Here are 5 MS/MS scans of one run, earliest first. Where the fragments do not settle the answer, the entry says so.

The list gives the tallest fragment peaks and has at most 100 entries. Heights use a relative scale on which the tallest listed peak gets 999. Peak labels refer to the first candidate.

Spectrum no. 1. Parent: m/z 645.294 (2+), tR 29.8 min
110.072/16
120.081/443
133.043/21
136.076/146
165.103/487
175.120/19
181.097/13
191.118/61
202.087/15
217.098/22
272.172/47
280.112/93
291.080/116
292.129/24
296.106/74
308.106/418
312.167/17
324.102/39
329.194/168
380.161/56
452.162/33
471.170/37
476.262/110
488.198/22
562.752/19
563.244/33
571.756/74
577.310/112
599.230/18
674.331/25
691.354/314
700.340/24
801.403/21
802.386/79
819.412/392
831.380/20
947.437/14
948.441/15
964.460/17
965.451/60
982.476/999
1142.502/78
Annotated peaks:
  175.12 y1
  272.17 y2
  329.19 y3
  476.26 y4
  577.31 y5
  691.35 y6
  819.41 y7
  982.48 y8
  1142.50 y9
  571.76 y9++
  308.11 b2
  471.17 b3
  599.23 b4
  312.17 y3-NH3
  674.33 y6-NH3
  801.40 y7-H2O
  802.39 y7-NH3
  964.46 y8-H2O
  965.45 y8-NH3
  562.75 y9-H2O++
  563.24 y9-NH3++
  280.11 a2
  292.13 internal YQ
  296.11 internal C[+57.0215]Y-CO
  324.10 internal C[+57.0215]Y
  452.16 internal C[+57.0215]YQ
  120.08 imm F
  133.04 imm C(cam)
  136.08 imm Y
Ranking:
- FC[+57.0215]YQNTFGPR: 99%
Molecular formula: C58H80N16O16S | Calculated mass: 1288.5659 Da

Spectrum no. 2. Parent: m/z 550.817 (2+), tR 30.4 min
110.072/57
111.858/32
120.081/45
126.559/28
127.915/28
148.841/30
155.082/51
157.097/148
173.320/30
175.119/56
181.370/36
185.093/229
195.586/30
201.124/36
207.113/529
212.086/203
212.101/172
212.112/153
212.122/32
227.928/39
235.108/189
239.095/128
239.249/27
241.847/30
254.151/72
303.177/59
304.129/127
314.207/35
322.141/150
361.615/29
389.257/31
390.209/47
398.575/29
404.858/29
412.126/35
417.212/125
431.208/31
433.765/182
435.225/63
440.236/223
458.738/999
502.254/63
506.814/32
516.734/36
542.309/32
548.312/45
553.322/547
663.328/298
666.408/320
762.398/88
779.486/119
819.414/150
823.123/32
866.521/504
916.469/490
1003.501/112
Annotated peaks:
  175.12 y1
  303.18 y2
  440.24 y3
  553.32 y4
  666.41 y5
  779.49 y6
  866.52 y7
  433.77 y7++
  235.11 b2
  322.14 b3
  435.23 b4
  548.31 b5
  304.13 b3-H2O
  417.21 b4-H2O
  207.11 a2
  201.12 internal SL
  314.21 internal SLI
  110.07 imm H
  120.08 imm F
Ranking:
- SFSLILHQR: 99%
Molecular formula: C50H81N15O13 | Calculated mass: 1099.6138 Da

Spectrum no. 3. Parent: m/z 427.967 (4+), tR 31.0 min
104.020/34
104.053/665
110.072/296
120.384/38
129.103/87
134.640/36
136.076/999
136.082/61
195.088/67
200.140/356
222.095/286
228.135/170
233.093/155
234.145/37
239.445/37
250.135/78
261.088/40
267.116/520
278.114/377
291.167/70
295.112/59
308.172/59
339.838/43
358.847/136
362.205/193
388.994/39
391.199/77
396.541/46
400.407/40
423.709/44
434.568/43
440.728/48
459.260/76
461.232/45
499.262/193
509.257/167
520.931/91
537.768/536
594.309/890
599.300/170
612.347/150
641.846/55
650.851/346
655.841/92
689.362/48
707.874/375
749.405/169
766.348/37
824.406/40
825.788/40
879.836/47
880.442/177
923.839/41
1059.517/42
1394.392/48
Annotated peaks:
  234.15 y2
  291.17 y3
  362.21 y4
  499.26 y5
  250.14 y5++
  612.35 y6
  749.41 y7
  880.44 y8
  440.73 y8++
  509.26 y9++
  339.84 y9+++
  537.77 y10++
  358.85 y10+++
  594.31 y11++
  396.54 y11+++
  650.85 y12++
  707.87 y13++
  295.11 b2
  129.10 y1-H2O
  641.85 y12-H2O++
  267.12 a2
  423.71 p-NH3++++
  195.09 internal GH
  200.14 internal NL-CO
  228.14 internal NL
  278.11 internal YN
  308.17 internal LGH
  391.20 internal YNL
  104.05 imm M
  110.07 imm H
  136.08 imm Y
Ranking:
- MYNLLGHMHLHAGSK: 99%
Molecular formula: C75H117N23O19S2 | Calculated mass: 1707.8338 Da

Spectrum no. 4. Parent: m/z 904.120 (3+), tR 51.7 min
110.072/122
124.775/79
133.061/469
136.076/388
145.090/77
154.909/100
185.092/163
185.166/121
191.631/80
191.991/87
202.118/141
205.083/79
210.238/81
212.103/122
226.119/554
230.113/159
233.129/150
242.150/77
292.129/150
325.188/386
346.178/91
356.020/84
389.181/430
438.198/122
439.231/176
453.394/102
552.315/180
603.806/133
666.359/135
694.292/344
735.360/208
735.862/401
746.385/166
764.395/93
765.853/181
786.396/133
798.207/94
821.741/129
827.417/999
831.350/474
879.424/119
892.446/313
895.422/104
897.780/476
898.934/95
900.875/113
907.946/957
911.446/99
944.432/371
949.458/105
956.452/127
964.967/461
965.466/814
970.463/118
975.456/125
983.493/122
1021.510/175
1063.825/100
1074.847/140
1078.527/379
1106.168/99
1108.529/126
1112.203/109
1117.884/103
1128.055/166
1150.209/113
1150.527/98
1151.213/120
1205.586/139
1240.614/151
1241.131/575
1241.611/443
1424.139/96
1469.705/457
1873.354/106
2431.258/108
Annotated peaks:
  694.29 y6
  831.35 y7
  944.43 y8
  1469.71 y13
  735.36 y13++
  907.95 y16++
  964.97 y17++
  1021.51 y18++
  1078.53 y19++
  1128.06 y20++
  230.11 b2
  1241.61 b11
  1240.61 y11-NH3
  898.93 y16-H2O++
  956.45 y17-NH3++
  212.10 b2-H2O
  438.20 b4-H2O
  764.40 b7-H2O
  879.42 b8-NH3
  202.12 a2
  325.19 internal INP
  346.18 internal PFT
  439.23 internal NINP
  110.07 imm H
  965.47 y17++ iso1
Ranking:
- QTPQ[+0.9840]VNINPFTPDSLLLHSSGQC[+57.0215]R: 60%
- QTPQVNINPFTPDSLLLHSSGQC[+57.0215]R with an M+1 precursor: 25%
- Q[+0.9840]TPQVNINPFTPDSLLLHSSGQC[+57.0215]R: 5%

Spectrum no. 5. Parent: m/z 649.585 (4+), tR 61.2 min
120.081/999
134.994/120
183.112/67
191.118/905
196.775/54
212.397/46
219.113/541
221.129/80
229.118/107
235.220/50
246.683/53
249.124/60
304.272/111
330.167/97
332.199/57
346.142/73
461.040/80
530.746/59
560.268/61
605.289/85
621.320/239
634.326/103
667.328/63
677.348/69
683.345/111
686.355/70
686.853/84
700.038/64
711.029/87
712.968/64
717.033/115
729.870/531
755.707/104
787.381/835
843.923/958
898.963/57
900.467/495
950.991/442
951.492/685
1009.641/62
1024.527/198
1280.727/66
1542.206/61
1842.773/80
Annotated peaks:
  686.36 y11++
  729.87 y12++
  787.38 y13++
  843.92 y14++
  900.47 y15++
  950.99 y16++
  634.33 y16+++
  1024.53 y17++
  683.35 y17+++
  717.03 y18+++
  219.11 b2
  332.20 b3
  677.35 y11-H2O++
  191.12 a2
  221.13 internal TF-CO
  229.12 internal LD
  249.12 internal TF
  330.17 internal LDT
  120.08 imm F
  686.85 y11++ iso1
  951.49 y16++ iso1
Ranking:
- AFLDTFTLLDSQMTHAEVRPFR: 90%
Molecular formula: C117H179N31O34S | Calculated mass: 2594.2951 Da

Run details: Material from Homo sapiens was analysed. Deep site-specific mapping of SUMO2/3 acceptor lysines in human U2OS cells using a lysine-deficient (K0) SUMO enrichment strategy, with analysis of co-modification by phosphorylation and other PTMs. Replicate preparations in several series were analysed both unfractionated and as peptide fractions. Peptides were generated by digestion with trypsin. The spectra were recorded with HCD fragmentation.